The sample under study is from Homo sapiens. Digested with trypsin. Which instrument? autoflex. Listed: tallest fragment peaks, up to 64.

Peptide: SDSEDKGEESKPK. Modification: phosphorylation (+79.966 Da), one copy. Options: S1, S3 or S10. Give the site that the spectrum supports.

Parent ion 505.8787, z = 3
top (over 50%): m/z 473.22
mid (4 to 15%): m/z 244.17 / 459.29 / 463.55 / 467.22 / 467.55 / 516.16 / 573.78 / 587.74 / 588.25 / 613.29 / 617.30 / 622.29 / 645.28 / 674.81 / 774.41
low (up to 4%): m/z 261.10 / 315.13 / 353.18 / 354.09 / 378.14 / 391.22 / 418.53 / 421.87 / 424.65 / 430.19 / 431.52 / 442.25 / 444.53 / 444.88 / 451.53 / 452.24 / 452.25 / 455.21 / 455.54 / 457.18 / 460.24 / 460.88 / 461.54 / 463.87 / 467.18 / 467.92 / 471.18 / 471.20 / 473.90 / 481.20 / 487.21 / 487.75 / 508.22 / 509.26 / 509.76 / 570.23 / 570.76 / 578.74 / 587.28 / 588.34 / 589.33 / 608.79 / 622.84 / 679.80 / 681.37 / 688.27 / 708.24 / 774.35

The answer is S1, corresponding to S(ph)DSEDKGEESKPK. There is a fit between y11²⁺ at 617.30 and y12²⁺ at 674.81 and S1, and none between y11²⁺ at 617.30 and y12²⁺ at 674.81 and S3. S1 accounts for y11²⁺ at 617.30, y12²⁺ at 674.81 and y7 at 774.41, which S10 cannot do.

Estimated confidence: very strong
Peaks accounted for:
244.17  y2
430.19  internal EDKG
459.29  y4
473.22  precursor-H3PO4³⁺
509.26  y9²⁺
509.76  y9²⁺ iso1
516.16  b5-H3PO4
573.78  y10²⁺
587.74  b11-H3PO4²⁺
588.34  y5
608.79  y11-NH3²⁺
617.30  y11²⁺
674.81  y12²⁺
774.41  y7